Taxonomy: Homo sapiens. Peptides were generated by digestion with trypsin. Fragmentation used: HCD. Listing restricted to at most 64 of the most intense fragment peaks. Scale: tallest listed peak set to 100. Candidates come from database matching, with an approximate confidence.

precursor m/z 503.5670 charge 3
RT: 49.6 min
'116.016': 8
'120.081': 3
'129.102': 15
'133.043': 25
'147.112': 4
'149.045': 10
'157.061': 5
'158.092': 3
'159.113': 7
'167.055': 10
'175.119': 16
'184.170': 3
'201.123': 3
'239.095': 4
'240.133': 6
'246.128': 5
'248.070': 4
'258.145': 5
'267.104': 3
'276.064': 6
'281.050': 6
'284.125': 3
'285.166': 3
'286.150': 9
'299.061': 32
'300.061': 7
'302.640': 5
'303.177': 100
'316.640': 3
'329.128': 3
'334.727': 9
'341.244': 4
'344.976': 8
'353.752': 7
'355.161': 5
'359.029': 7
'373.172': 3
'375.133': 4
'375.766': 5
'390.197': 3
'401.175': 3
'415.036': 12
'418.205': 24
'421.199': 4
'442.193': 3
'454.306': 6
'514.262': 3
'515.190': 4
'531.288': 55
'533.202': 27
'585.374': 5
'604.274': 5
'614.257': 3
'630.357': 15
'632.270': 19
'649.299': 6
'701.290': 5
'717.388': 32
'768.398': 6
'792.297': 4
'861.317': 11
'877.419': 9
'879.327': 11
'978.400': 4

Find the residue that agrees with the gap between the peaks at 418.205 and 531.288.
Observed 113.083, residue mass 113.084, matched to leucine or isoleucine (L/I).

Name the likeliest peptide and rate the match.
1. KEN(deam)C(cam)VC(cam)SVIDQR (confidence 99%)

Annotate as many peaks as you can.
133.04: Imm-C(cam)
158.09: y1-NH3
175.12: y1
240.13: b2-H2O
248.07: C(cam)S internal
258.15: b2
267.10: b4²⁺
276.06: N(deam)C(cam) internal
285.17: y2-H2O
286.15: y2-NH3
303.18: y2
316.64: b5²⁺
355.16: b3-H2O
373.17: b3
375.13: N(deam)C(cam)V internal
401.18: y3-NH3
418.21: y3
514.26: y4-NH3
515.19: b4-H2O
531.29: y4
533.20: b4
604.27: a5
614.26: b5-H2O
630.36: y5
632.27: b5
717.39: y6
792.30: b6
861.32: b7-H2O
877.42: y7
879.33: b7
978.40: b8

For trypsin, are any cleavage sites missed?
1 missed, following K1.

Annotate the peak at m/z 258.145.
m/z 258.145 is identified as b2, representing the first 2 residues (KE), charge 1+.